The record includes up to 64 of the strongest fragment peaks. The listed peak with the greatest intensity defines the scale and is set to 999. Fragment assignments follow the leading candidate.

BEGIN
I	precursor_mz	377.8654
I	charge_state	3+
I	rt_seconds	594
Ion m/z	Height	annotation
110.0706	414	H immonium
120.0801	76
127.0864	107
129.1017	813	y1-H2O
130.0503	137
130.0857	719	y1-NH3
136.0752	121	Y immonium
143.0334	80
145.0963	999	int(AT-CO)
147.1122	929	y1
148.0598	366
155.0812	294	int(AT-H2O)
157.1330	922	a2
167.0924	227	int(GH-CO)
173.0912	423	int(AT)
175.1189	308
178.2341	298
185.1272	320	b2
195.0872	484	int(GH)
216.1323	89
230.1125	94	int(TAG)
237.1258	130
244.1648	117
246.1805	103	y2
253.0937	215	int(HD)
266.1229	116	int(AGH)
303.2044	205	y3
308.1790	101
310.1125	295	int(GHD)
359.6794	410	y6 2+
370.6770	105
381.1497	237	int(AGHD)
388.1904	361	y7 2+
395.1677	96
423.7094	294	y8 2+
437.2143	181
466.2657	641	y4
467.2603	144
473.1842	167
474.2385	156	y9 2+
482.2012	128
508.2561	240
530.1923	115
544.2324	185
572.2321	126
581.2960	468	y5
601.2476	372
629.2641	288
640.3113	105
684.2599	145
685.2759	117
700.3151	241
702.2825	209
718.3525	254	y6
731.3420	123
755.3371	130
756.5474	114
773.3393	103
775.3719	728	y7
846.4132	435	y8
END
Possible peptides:
1. LATAGHDYGVK, 99%
PTMs: none | Calculated monoisotopic mass: 1130.5720 Da | Matched intensity: 69% | Backbone bonds with an ion: 9 of 10 | Protein: Uncharacterized protein (I4F81_006901, A0ACC3C2M6) | Residues: 232-242 | Measured neutral mass: 1130.574 Da | Termini: one end was not made by the enzyme

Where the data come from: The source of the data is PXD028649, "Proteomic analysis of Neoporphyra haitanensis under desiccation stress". The sample comes from Pyropia haitanensis. Proteolysis: trypsin. Acquisition: HCD on Orbitrap Fusion Lumos.